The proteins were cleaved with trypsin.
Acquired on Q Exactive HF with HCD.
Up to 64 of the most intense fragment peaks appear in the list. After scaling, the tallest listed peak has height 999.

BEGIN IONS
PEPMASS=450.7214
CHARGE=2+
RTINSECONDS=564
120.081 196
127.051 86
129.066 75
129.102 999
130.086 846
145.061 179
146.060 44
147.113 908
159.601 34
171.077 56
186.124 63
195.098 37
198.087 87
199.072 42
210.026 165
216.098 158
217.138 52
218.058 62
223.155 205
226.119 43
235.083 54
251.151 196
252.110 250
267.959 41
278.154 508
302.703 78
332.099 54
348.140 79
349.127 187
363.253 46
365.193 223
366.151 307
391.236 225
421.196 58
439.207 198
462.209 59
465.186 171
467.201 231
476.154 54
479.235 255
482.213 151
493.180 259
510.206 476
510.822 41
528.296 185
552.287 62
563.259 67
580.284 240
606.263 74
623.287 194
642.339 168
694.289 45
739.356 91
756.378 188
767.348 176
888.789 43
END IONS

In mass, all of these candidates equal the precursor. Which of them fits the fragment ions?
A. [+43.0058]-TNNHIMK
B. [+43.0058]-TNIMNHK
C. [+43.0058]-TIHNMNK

The peptide is [+43.0058]-TNNHIMK (A).

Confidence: probable
Peaks accounted for:
ion	m/z
y1-H2O	129.102
y1-NH3	130.086
b1	145.061
y1	147.113
internal-HI-CO	223.155
internal-HI	251.151
internal-NH	252.110
y2	278.154
internal-NHI	365.193
internal-NNH	366.151
y3	391.236
internal-NNHI	479.235
a4	482.213
b4-NH3	493.180
b4	510.206
y4	528.296
b5-NH3	606.263
b5	623.287
y5	642.339
y6-NH3	739.356
y6	756.378